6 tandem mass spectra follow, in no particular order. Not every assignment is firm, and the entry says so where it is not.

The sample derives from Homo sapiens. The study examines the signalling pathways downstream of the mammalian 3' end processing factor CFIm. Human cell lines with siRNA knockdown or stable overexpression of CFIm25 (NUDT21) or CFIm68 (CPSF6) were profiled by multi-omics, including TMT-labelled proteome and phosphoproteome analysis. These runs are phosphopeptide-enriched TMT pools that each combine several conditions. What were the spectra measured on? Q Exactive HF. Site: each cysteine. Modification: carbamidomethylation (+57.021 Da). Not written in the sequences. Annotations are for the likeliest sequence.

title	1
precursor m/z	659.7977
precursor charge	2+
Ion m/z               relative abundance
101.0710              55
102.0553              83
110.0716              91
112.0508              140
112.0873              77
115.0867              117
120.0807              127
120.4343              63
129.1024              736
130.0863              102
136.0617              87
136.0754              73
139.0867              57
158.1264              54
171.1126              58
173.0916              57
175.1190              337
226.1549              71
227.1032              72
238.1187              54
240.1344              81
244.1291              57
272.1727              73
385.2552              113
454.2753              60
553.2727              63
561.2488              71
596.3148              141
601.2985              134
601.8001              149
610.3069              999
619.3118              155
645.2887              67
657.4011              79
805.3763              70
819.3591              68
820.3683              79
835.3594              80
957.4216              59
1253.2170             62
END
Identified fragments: nothing assigned
Proposed sequence: none found

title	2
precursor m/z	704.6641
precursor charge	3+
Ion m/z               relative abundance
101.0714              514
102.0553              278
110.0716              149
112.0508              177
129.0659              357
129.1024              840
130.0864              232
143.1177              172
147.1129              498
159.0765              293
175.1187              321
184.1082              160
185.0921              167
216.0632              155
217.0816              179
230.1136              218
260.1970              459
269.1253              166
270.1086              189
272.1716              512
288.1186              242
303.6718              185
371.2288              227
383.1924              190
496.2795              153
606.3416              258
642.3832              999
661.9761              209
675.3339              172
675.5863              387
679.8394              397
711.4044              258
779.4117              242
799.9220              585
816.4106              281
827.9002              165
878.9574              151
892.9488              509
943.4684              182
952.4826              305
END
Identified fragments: nothing assigned
Proposed sequence: no confident match

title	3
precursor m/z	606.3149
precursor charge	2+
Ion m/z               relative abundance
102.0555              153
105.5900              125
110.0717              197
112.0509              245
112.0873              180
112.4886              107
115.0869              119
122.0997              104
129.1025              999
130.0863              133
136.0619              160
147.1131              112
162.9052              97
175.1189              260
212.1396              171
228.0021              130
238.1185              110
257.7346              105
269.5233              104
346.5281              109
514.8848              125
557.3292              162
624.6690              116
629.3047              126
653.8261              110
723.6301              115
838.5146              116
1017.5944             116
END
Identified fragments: nothing assigned
Proposed sequence: none found

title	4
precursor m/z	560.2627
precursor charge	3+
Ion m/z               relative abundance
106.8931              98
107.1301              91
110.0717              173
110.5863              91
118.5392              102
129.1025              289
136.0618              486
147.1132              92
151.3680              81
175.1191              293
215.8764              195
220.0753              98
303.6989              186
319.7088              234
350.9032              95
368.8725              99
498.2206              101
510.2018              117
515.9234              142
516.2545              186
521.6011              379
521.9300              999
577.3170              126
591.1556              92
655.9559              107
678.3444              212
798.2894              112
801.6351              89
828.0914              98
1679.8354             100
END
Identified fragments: nothing assigned
Proposed sequence: unidentified

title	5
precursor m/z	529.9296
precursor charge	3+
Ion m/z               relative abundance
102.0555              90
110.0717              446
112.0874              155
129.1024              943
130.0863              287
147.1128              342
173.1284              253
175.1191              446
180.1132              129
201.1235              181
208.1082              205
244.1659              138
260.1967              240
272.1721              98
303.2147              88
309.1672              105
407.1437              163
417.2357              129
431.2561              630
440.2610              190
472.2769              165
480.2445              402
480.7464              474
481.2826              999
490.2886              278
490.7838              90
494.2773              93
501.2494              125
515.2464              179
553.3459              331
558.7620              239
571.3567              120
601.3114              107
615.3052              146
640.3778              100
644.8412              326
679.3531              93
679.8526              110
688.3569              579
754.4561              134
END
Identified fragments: nothing assigned
Proposed sequence: no peptide assigned

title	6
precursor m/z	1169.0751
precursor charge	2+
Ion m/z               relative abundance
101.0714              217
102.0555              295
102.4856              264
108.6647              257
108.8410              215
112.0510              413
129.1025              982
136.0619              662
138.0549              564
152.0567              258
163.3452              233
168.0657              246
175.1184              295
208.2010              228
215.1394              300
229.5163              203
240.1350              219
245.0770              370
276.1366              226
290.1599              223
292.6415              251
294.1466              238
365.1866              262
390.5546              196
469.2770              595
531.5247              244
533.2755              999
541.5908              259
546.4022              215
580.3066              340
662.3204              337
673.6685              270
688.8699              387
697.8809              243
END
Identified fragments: nothing assigned
Proposed sequence: unidentified